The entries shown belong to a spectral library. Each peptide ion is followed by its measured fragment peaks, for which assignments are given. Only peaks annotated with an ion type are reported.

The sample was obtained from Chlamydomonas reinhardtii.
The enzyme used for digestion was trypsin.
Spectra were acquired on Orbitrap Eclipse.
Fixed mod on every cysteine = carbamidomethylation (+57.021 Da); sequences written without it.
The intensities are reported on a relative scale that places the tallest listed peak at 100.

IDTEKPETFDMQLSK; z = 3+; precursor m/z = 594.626
x=189.087; I=2; ion=internal DT-CO
x=199.071; I=5; ion=internal DT-H2O
x=201.123; I=30; ion=a2
x=203.103; I=3; ion=internal TE-CO
x=216.134; I=3; ion=y2-H2O
x=217.082; I=3; ion=internal DT
x=227.103; I=5; ion=internal PE
x=229.118; I=43; ion=b2
x=231.097; I=3; ion=internal TE
x=234.145; I=15; ion=y2
x=240.134; I=18; ion=internal EK-H2O
x=258.145; I=3; ion=internal EK
x=260.106; I=4; ion=internal MQ
x=328.150; I=4; ion=internal PET
x=330.166; I=2; ion=b3
x=341.181; I=2; ion=internal TEK-H2O
x=347.229; I=9; ion=y3
x=359.193; I=4; ion=internal TEK
x=375.134; I=3; ion=internal DMQ
x=434.716; I=4; ion=y7++
x=448.722; I=3; ion=b8-H2O++
x=456.245; I=3; ion=internal TEKP
x=458.261; I=4; ion=y4-NH3
x=474.220; I=2; ion=internal DTEK
x=475.288; I=7; ion=y4
x=588.622; I=30; ion=precursor-H2O+++
x=588.775; I=3; ion=b10++
x=590.246; I=5; ion=internal PETFD
x=598.287; I=7; ion=y10++
x=606.328; I=22; ion=y5
x=662.335; I=18; ion=y11++
x=721.355; I=23; ion=y6
x=726.856; I=8; ion=y12++
x=768.374; I=5; ion=y13-H2O++
x=777.379; I=89; ion=y13++
x=825.888; I=31; ion=y14-H2O++
x=834.893; I=100; ion=y14++
x=868.423; I=13; ion=y7
x=896.436; I=5; ion=b8-H2O
x=914.446; I=7; ion=b8
x=969.471; I=11; ion=y8
x=1098.513; I=4; ion=y9
x=1177.554; I=5; ion=y10-H2O
x=1178.551; I=5; ion=y10-H2O 13C
x=1195.566; I=74; ion=y10
x=1323.662; I=2; ion=y11
Estimated confidence: 0.99

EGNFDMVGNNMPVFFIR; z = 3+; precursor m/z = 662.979
x=169.134; I=4; ion=internal PV-CO
x=175.119; I=3; ion=y1
x=197.128; I=2; ion=internal PV
x=283.104; I=7; ion=b3-H2O
x=286.115; I=6; ion=internal GNN
x=288.204; I=4; ion=y2
x=301.115; I=3; ion=b3
x=389.735; I=14; ion=y6++
x=417.155; I=2; ion=internal GNNM
x=435.271; I=4; ion=y3
x=455.255; I=4; ion=y7++
x=545.200; I=9; ion=b5-H2O
x=582.340; I=15; ion=y4
x=676.239; I=3; ion=b6-H2O
x=681.408; I=11; ion=y5
x=694.251; I=4; ion=b6
x=776.293; I=3; ion=b7-NH3
x=778.461; I=100; ion=y6
x=793.318; I=5; ion=b7
x=850.341; I=3; ion=b8
x=909.502; I=8; ion=y7
x=964.379; I=2; ion=b9
x=1060.416; I=3; ion=b10-H2O
x=1061.403; I=5; ion=b10-NH3
x=1078.426; I=15; ion=b10
x=1192.438; I=2; ion=b11-NH3
Estimated confidence: 0.99

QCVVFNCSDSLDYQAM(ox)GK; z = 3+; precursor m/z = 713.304
x=204.134; I=26; ion=y2
x=272.070; I=22; ion=b2-NH3
x=287.172; I=10; ion=y3-CH4SO
x=289.097; I=19; ion=b2
x=358.209; I=19; ion=y4-CH4SO
x=371.138; I=31; ion=b3-NH3
x=388.165; I=19; ion=b3
x=422.206; I=34; ion=y4
x=469.223; I=23; ion=b4-H2O
x=470.207; I=29; ion=b4-NH3
x=486.267; I=13; ion=y5-CH4SO
x=487.234; I=56; ion=b4
x=550.266; I=34; ion=y5
x=634.302; I=33; ion=b5
x=764.358; I=14; ion=y7-CH4SO
x=828.356; I=100; ion=y7
x=941.438; I=23; ion=y8
x=1028.470; I=21; ion=y9
x=1079.498; I=11; ion=y10-CH4SO
x=1110.432; I=14; ion=b9
x=1143.499; I=33; ion=y10
x=1179.458; I=17; ion=b10-H2O
x=1197.463; I=11; ion=b10
Estimated confidence: 0.99

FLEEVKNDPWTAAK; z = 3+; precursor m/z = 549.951
x=159.092; I=2; ion=immonium W
x=215.139; I=1; ion=internal LE-CO
x=218.150; I=4; ion=y2
x=228.171; I=2; ion=internal VK
x=231.098; I=1; ion=internal EE-CO
x=233.165; I=60; ion=a2
x=241.082; I=1; ion=internal EE-H2O
x=243.134; I=2; ion=internal LE
x=259.092; I=5; ion=internal EE
x=261.160; I=22; ion=b2
x=289.187; I=5; ion=y3
x=337.187; I=7; ion=y6++
x=358.161; I=1; ion=internal EEV
x=358.172; I=2; ion=internal KND
x=372.177; I=2; ion=internal LEE
x=390.203; I=2; ion=b3
x=390.235; I=8; ion=y4
x=457.240; I=2; ion=internal VKND
x=488.242; I=5; ion=b8++
x=500.928; I=1; ion=y13+++
x=515.770; I=7; ion=y9++
x=519.245; I=2; ion=b4
x=543.947; I=2; ion=precursor-H2O+++
x=544.279; I=3; ion=precursor-NH3+++
x=565.304; I=10; ion=y10++
x=576.315; I=5; ion=y5
x=618.313; I=1; ion=b5
x=620.820; I=5; ion=y11-H2O++
x=629.825; I=11; ion=y11++
x=673.366; I=26; ion=y6
x=685.341; I=20; ion=y12-H2O++
x=694.346; I=100; ion=y12++
x=750.888; I=25; ion=y13++
x=788.393; I=4; ion=y7
x=902.436; I=11; ion=y8
x=975.478; I=3; ion=b8
x=1030.531; I=5; ion=y9
x=1129.600; I=2; ion=y10
Estimated confidence: 0.99